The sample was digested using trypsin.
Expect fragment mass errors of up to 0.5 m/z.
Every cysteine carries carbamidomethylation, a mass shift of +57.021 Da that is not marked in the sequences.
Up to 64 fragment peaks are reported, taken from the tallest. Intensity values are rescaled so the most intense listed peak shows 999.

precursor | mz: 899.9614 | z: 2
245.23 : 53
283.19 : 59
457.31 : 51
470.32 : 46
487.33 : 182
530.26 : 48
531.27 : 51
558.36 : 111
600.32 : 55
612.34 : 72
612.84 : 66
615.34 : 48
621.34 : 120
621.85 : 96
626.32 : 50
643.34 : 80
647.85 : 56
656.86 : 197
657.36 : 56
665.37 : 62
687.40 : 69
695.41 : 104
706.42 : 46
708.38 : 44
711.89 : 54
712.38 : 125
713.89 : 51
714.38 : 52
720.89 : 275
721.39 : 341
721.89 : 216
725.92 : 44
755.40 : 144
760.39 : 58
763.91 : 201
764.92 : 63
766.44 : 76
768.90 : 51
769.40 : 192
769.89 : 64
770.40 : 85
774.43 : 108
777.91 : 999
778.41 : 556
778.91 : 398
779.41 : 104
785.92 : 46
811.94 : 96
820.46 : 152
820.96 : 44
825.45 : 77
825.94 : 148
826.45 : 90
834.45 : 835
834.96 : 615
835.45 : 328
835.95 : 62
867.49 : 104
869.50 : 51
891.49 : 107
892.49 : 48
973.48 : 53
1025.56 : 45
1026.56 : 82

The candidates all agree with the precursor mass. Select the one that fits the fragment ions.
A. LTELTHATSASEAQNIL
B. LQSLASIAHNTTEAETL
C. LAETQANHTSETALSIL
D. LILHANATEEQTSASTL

A = LTELTHATSASEAQNIL. Matches among the b and y ions: 15 for A, 6 for B, 3 for C and 2 for D.

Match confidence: 99%
Fragment ions:
245.23: y2
487.33: y4
687.40: y6
774.43: y7
457.31: b4
695.41: b6
766.44: b7
867.49: b8
1025.56: b10
656.86: b13(2+)
720.89: b14(2+)
777.91: b15(2+)
470.32: y4-17
530.26: a5
558.36: y5 or b5
621.34: y12(2+) or b12(2+)
834.45: b16(2+) or y16-18(2+)